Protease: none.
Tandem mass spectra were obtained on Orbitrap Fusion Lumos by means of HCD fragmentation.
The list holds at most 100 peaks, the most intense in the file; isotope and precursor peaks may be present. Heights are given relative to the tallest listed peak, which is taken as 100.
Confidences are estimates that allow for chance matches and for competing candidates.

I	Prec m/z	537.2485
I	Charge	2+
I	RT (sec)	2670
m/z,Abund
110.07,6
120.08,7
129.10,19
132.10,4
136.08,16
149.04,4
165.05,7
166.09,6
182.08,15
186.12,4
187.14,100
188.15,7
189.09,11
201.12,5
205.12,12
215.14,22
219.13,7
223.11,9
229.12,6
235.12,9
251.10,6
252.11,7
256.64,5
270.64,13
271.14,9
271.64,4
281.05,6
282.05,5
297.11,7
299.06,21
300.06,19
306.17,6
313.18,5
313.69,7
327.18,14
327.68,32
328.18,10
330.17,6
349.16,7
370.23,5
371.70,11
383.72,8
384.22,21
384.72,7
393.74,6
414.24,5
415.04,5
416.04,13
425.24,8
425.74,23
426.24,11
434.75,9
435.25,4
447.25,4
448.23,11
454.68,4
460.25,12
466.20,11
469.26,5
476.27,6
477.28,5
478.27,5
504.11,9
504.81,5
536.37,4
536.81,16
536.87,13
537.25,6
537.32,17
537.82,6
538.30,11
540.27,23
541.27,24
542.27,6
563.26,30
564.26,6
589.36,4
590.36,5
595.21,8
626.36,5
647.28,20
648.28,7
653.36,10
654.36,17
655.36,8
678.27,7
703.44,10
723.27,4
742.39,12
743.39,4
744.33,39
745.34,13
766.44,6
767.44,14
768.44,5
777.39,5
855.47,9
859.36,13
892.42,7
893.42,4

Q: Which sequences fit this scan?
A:
#1 TLDPHNVDY | 98%

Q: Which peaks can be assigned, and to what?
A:
110.07,Imm-H
136.08,Imm-Y
182.08,y1+
187.14,a2+
188.15,a2+ 13C
215.14,b2+
297.11,y2+
330.17,b3+
349.16,internal PHN
448.23,internal PHNV
466.20,internal HNVD
537.25,prec++
563.26,internal PHNVD
564.26,internal PHNVD 13C
647.28,y5+
648.28,y5+ 13C
744.33,y6+
745.34,y6+ 13C
777.39,b7+
859.36,y7+
892.42,b8+
893.42,b8+ 13C

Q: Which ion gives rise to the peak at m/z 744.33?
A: The peak at m/z 744.33 is assigned to y6+, which represents the last 6 residues (PHNVDY), charge 1+.

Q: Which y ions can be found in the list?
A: y1, y2, y5, y6 and y7.

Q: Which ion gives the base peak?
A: The peak at m/z 187.14 is a2+: the first 2 residues (TL), charge 1+, minus CO.

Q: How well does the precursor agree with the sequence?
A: Using the theoretical m/z of 537.2485, one obtains an error of -0.1 ppm.